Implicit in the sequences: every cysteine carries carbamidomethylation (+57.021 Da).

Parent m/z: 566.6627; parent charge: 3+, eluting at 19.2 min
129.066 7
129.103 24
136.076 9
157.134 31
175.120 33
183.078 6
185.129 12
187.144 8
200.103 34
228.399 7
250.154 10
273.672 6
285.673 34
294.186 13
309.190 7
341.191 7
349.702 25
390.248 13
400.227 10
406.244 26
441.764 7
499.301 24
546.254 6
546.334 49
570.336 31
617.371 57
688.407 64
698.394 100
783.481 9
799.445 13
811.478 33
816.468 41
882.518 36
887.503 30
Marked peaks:
  175.12 y1
  390.25 y3
  546.33 y5
  273.67 y5^2+
  617.37 y6
  309.19 y6^2+
  688.41 y7
  816.47 y8
  887.50 y9
  499.30 b4
  250.15 b4^2+
  570.34 b5
  285.67 b5^2+
  698.39 b6
  349.70 b6^2+
  811.48 b7
  406.24 b7^2+
  882.52 b8
  441.76 b8^2+
  799.45 y8-NH3
  400.23 y8-NH3^2+
  341.19 b6-NH3^2+
  783.48 a7
  129.07 int. AG
  157.13 int. LA-CO
  185.13 int. LA
  200.10 int. QA
First choice: RLTQAQLAQAAGVSKR
Est. probability: 99%
Modified residues: none
Elemental formula: C71H128N26O22
Theoretical neutral mass: 1696.9696 Da
Precursor error: -2.0 ppm
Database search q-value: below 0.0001
From protein: HTH cro/C1-type domain-containing protein (CCNA_02859, A0A0H3CAW1)
Protein positions: 28-43
Neutral mass: 1696.966 Da

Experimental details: Sample species: Caulobacter vibrioides. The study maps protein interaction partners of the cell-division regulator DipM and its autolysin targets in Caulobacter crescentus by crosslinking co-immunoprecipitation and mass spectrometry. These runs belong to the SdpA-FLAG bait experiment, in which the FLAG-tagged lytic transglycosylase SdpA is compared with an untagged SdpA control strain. Experimental condition: strain: NA1000 derivative; material: cells; extract: anti-FLAG co-immunoprecipitation after formaldehyde crosslinking. Protein digestion was performed with trypsin. How were the spectra acquired? On Q Exactive Plus, using HCD.